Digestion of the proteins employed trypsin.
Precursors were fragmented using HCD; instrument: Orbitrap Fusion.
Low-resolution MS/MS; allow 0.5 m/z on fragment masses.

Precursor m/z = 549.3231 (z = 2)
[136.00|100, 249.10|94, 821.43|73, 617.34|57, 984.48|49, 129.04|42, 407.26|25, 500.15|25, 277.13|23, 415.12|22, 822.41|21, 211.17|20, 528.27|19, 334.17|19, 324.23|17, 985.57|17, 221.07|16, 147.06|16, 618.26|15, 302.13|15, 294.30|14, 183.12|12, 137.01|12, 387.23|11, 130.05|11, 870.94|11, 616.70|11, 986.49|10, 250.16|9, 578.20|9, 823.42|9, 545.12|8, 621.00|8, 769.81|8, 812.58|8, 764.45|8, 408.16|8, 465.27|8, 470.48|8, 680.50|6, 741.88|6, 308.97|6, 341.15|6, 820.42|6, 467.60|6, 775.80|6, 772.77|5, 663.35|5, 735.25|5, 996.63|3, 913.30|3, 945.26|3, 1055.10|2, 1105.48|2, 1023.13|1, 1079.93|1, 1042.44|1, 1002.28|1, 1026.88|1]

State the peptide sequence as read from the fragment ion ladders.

The 2+ precursor at m/z 549.3231 corresponds to a neutral mass of 1096.632 Da.

y ladder (C-terminus first), start = water + proton (19.018):
y1 147.06: +128.04 = K/Q
y2 294.30: +147.24 = F
y3 407.26: +112.96 = L/I
y5 617.34: +210.08 = a gap that may be L/I + P (this step gives no order)
y6 764.45: +147.11 = F
y7 821.43: +56.98 = G
y8 984.48: +163.05 = Y
End of the y ladder to MH+: 113.16 = L/I

b ladder from the N-terminus, baseline proton = 1.007:
b2 277.13: +276.12 = a gap that may be E + F, or E + M(+15.99), or L/I + Y (this step gives no order)
b3 334.17: +57.04 = G
b5 578.20: +244.03 = a gap that may be D + E, or F + P, or L/I + M, or M(+15.99) + P (this step gives no order)

b 578.20 plus y 617.34 differs from the neutral mass plus two protons by 96.89 = P
b 578.20 plus y 407.26 differs from the neutral mass plus two protons by 113.19 = L/I

The peptide comes out as IYGFPIIFK, calculated mass 1096.632 Da. The ladders do not distinguish L from I or K from Q.

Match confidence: very high
Annotation: 147.06 [y1 +K], 294.30 [y2 +F], 407.26 [y3 +I], 617.34 [y5 +PI], 764.45 [y6 +F], 821.43 [y7 +G], 984.48 [y8 +Y], 277.13 [b2 +IY], 334.17 [b3 +G], 578.20 [b5 +FP], 129.04 [y1-18], 249.10 [a2], 663.35 [a6], 136.00 [immonium Y], 408.16 [y3 M+1], 618.26 [y5 M+1], 822.41 [y7 M+1], 985.57 [y8 M+1]